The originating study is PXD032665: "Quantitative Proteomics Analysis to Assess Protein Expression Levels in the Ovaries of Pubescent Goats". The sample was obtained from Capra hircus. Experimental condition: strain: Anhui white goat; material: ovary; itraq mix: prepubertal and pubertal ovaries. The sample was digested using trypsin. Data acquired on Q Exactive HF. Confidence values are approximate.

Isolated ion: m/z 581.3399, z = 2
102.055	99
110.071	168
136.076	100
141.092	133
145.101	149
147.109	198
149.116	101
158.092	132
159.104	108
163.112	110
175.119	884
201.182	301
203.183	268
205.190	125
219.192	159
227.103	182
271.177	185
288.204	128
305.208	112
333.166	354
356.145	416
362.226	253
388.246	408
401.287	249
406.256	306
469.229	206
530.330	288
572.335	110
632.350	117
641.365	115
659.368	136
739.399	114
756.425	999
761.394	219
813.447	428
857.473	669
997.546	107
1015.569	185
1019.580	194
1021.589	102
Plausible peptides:
  [iTRAQ8plex]-TPEELLR (prob. 0.99)
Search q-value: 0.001 | Precursor neutral mass: 1160.665 Da
Annotated peaks: 175.119 is y1, 288.204 is y2, 401.287 is y3, 530.330 is y4, 659.368 is y5, 756.425 is y6, 406.256 is b1, 632.350 is b3, 761.394 is b4, 158.092 is y1-NH3, 271.177 is y2-NH3, 641.365 is y5-H2O, 739.399 is y6-NH3, 572.335 is precursor-H2O(2+), 227.103 is internal-PE, 356.145 is internal-PEE, 469.229 is internal-PEEL, 102.055 is imm E